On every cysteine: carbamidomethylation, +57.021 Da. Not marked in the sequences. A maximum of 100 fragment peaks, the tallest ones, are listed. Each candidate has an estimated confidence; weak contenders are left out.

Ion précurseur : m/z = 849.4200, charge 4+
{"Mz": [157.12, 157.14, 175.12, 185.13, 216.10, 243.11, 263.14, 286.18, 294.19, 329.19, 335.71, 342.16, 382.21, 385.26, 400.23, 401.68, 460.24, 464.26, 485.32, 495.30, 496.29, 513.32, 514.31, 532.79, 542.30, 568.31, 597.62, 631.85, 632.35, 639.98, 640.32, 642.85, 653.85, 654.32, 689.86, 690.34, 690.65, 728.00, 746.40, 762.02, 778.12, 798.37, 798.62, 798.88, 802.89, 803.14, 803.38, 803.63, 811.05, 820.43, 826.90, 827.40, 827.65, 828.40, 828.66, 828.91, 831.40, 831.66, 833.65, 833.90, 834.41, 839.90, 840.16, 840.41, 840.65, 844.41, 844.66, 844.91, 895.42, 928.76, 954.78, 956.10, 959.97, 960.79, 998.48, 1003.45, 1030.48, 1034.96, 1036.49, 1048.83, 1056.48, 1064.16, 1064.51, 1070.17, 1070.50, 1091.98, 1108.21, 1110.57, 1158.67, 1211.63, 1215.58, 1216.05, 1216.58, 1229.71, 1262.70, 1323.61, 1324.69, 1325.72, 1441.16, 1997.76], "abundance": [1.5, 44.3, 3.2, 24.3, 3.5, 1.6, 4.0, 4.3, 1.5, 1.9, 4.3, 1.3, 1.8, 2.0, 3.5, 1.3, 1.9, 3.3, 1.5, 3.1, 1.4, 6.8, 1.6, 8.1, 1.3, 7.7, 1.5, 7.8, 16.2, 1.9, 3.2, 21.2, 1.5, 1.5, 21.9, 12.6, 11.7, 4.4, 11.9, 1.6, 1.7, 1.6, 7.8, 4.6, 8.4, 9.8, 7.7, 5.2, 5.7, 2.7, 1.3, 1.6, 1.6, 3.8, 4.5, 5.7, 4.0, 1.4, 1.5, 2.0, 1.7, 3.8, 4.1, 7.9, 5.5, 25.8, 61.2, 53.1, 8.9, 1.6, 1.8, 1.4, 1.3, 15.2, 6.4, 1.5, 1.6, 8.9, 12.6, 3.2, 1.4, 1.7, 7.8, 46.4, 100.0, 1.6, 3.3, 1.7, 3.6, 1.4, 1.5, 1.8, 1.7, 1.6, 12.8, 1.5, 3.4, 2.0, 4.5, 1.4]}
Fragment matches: 175.12 y1, 385.26 y3, 335.71 y5^2, 464.26 y7^2, 532.79 y8^2, 568.31 y9^2, 632.35 y10^2, 689.86 y11^2, 460.24 y11^3, 746.40 y12^2, 185.13 b2, 286.18 b3, 400.23 b4, 513.32 b5, 1110.57 b10, 1211.63 b11, 382.21 b4-H2O, 495.30 b5-H2O, 496.29 b5-NH3, 653.85 b12-H2O^2, 157.14 a2, 485.32 a5
Best candidate: ALTNLPHTDFTLCKCMIDQAHQEERPIR
Reliability: strong, 90%
Monoisotopic mass: 3393.6380 Da
Precursor mass error: +3.8 ppm
Explained intensity: 23%
Bonds covered: 15 of 27
From protein: Eukaryotic translation initiation factor 3 subunit K (EIF3K, Q9UBQ5)
Position in protein: 73-100
Organism: Homo sapiens
Neutral mass: 3393.651 Da
Residues the ladder does not order: A1-L2, P6-F10, L12-M16, Q22-E23, E24-R25, P26-I27

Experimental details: The sample was obtained from Homo sapiens. Proteins were digested with trypsin. Note that fragmentation was by HCD.